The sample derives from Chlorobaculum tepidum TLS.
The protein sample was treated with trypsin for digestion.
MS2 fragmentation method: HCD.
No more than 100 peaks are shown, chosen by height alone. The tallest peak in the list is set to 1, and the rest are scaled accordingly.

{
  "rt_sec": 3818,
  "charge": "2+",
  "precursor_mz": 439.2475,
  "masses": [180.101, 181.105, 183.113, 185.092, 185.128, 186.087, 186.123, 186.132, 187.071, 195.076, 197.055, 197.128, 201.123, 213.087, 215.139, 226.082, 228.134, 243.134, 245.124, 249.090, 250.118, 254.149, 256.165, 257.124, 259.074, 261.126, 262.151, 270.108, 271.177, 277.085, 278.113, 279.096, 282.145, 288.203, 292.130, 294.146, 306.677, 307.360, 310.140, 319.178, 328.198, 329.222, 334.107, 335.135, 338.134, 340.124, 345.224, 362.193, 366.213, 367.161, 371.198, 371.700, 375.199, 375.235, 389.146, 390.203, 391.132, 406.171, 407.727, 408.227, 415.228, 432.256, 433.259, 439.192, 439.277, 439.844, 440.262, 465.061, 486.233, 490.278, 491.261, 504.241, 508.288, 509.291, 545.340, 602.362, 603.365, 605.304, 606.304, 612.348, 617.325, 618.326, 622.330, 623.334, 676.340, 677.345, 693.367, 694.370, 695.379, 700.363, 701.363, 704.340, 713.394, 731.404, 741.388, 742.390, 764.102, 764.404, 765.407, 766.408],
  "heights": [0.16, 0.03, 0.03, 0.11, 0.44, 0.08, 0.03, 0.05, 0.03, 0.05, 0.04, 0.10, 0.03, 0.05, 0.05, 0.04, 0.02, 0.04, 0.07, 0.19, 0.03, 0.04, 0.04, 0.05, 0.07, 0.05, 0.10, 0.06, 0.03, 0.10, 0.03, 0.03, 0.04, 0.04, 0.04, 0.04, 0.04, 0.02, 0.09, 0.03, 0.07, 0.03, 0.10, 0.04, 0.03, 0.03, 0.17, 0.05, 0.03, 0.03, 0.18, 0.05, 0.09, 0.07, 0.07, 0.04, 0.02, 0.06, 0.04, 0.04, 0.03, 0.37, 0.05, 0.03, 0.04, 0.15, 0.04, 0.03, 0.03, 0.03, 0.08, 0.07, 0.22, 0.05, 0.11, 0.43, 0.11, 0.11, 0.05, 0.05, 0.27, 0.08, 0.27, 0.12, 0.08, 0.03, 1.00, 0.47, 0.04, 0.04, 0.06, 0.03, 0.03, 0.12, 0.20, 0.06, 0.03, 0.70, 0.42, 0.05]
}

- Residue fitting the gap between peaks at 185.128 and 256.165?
  For a gap of 71.037, the match is alanine (A), with residue mass 71.037.

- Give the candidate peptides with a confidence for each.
  LAANYGIR (prob. 0.99)

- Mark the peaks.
  m/z 185.128: b2
m/z 186.087: int. AN
m/z 186.132: b2 13C
m/z 250.118: int. NY-CO
m/z 256.165: b3
m/z 257.124: int. AAN
m/z 271.177: y2-NH3
m/z 278.113: int. NY
m/z 288.203: y2
m/z 328.198: y3-NH3
m/z 335.135: int. NYG
m/z 345.224: y3
m/z 406.171: int. ANYG
m/z 490.278: y4-H2O
m/z 491.261: y4-NH3
m/z 508.288: y4
m/z 509.291: y4 13C
m/z 605.304: y5-NH3
m/z 606.304: y5-NH3 13C
m/z 622.330: y5
m/z 623.334: y5 13C
m/z 676.340: y6-NH3
m/z 677.345: y6-NH3 13C
m/z 693.367: y6
m/z 694.370: y6 13C
m/z 695.379: y6 13C2
m/z 764.404: y7
m/z 765.407: y7 13C
m/z 766.408: y7 13C2
Probably co-isolated: M[+15.9949]EGLGISR, charge 2, m/z 439.72; its peaks: y2 262.151, b2 277.085, b3 334.107, y3 375.235, y4 432.256, y5 545.340, y6 602.362, y7 731.404